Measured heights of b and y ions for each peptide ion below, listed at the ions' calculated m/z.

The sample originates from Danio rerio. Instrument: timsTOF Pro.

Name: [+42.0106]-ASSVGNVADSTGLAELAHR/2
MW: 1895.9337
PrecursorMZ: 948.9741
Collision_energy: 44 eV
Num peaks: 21
288.12 29 b3
312.18 38 y2
383.21 20 y3
387.19 41 b4
444.21 21 b5
496.30 24 y4
558.25 19 b6
625.34 16 y5
657.32 100 b7
696.38 26 y6
728.36 4 b8
809.46 10 y7
843.38 14 b9
866.48 31 y8
930.42 17 b10
967.53 10 y9
1054.56 4 y10
1169.59 11 y11
1240.63 4 y12
1339.70 4 y13
1510.76 16 y15

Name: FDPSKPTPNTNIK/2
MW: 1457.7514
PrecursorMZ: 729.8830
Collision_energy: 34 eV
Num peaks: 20
260.20 52 y2
263.10 59 b2
360.16 29 b3
374.24 44 y3
447.19 33 b4
475.29 15 y4
575.28 13 b5
589.33 43 y5
672.34 79 b6
686.38 29 y6
773.38 24 b7
787.43 59 y7
870.44 60 b8
884.48 100 y8
1012.58 13 y9
1085.53 25 b10
1099.61 17 y10
1199.57 12 b11
1311.69 37 y12
1312.65 16 b12

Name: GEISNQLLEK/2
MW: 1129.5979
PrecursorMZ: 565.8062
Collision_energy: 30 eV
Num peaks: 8
276.16 71 y2
389.24 22 y3
501.23 86 b5
502.32 55 y4
630.38 43 y5
744.43 45 y6
831.46 100 y7
944.54 88 y8